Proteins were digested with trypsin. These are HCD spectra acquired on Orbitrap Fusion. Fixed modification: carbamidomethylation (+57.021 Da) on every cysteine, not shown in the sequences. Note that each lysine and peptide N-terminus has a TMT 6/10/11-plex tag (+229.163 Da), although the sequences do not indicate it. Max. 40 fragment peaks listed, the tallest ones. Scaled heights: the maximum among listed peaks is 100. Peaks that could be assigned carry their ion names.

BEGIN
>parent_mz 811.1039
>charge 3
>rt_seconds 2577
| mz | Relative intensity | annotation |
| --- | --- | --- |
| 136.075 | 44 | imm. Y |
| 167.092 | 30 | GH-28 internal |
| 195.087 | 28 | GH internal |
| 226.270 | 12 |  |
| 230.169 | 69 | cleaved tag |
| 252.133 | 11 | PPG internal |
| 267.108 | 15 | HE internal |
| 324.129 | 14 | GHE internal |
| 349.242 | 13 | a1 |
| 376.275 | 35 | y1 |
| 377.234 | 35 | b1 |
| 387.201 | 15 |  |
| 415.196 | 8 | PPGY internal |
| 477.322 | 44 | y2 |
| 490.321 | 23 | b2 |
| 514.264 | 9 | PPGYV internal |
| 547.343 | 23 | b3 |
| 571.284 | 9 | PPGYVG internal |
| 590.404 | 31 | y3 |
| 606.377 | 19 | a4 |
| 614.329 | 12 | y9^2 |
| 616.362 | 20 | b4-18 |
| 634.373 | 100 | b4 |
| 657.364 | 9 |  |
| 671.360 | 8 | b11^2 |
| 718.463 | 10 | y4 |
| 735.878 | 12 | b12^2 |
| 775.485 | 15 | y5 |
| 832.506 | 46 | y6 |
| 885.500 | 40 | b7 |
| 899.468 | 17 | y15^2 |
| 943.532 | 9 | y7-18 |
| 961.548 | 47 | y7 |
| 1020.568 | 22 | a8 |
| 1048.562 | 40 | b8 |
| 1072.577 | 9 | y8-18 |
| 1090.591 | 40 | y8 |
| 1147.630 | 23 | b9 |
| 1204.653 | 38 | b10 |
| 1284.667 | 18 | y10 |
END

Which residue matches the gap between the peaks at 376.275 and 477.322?
Delta = 101.047; match: threonine (T) (residue mass 101.048).

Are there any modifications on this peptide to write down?
Negative.

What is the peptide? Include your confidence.
FIGSPPGYVGHEEGGQLTK
Conf.: 0.99

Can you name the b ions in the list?
b1, b2, b3, b4, b7, b8, b9, b10, b11 and b12.

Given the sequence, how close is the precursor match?
The calculated value is m/z 811.1056, and the resulting error is -2.1 ppm.

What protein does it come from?
Mitochondrial disaggregase (CLPB, Q9H078), residues 423 to 441.